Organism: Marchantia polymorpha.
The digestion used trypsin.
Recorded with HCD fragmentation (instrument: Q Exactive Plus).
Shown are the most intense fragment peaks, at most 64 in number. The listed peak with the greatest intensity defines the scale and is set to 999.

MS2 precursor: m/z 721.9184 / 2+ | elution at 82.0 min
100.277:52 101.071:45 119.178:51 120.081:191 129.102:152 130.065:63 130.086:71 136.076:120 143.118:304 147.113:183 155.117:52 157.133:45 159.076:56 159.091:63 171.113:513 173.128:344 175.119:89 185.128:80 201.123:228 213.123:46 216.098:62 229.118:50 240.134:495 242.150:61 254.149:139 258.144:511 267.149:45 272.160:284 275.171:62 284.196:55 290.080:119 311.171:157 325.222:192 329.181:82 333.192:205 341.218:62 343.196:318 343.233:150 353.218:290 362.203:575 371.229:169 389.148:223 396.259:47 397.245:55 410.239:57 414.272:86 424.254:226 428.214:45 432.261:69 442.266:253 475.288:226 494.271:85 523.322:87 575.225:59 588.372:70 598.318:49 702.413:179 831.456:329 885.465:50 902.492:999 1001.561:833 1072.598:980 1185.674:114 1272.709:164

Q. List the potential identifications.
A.
* VASIAVAENLLSQK [90%]

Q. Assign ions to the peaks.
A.
imm(Q) 101.071
y1-H2O+ 129.102
y1-NH3+ 130.086
a2+ 143.118
y1+ 147.113
int. IA-CO 157.133
int. AS 159.076
b2+ 171.113
int. SI-CO 173.128
int. IA 185.128
int. SI 201.123
int. SQ 216.098
b3-H2O+ 240.134
int. AVA 242.150
int. ASI-H2O 254.149
b3+ 258.144
int. ASI 272.160
y2+ 275.171
int. IAV 284.196
int. LSQ-H2O 311.171
int. LSQ 329.181
int. NLL 341.218
int. ASIA 343.196
a4+ 343.233
b4-H2O+ 353.218
y3+ 362.203
b4+ 371.229
a5+ 414.272
b5-H2O+ 424.254
int. AENL 428.214
b5+ 442.266
y4+ 475.288
b6-H2O+ 523.322
y5+ 588.372
y6+ 702.413
y7+ 831.456
y8-NH3+ 885.465
y8+ 902.492
y9+ 1001.561
y10+ 1072.598
y11+ 1185.674
y12+ 1272.709

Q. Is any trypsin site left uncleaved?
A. No.

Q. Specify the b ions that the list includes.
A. b2, b3, b4 and b5.

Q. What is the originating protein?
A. Aminotransferase class I/classII large domain-containing protein (Mp_1g17180, A0AAF6AR45), residues 262 to 275; the same sequence is also encoded elsewhere (other genes: 1).